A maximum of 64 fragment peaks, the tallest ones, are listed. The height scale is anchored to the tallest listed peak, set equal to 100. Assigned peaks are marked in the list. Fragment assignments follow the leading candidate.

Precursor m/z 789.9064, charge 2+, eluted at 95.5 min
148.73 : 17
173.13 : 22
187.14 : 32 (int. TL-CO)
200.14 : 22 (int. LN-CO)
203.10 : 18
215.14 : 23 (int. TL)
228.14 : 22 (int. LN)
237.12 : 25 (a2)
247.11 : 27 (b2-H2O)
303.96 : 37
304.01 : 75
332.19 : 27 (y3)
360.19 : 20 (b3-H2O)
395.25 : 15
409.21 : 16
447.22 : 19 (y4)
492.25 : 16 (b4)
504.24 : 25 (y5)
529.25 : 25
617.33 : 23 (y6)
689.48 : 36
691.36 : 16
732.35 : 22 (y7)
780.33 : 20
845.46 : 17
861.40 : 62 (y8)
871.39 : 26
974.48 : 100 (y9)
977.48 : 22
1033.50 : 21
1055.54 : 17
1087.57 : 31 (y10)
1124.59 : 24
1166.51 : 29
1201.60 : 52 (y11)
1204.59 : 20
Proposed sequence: YTLNILEDLGDGQK
Assignment confidence: 99%
Could also be: none found
Molecular formula: C69H111N17O25
Error: +2.9 ppm
Explained intensity: 54%
Cleavages seen: 9 of 13
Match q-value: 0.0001
Protein: Plastin-2 (lcp1, Q6P698)
Protein positions: 500-513
Protein's organism: Danio rerio

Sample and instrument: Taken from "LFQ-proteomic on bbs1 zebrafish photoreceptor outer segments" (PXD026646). Origin (species): Danio rerio. Sample details: material: photoreceptor outer segments (retina); genotype: bbs1 knockout; time: adult, 5 months; extract: sucrose gradient enriched outer segments. The proteins underwent trypsin digestion. Measured on Q Exactive HF (HCD).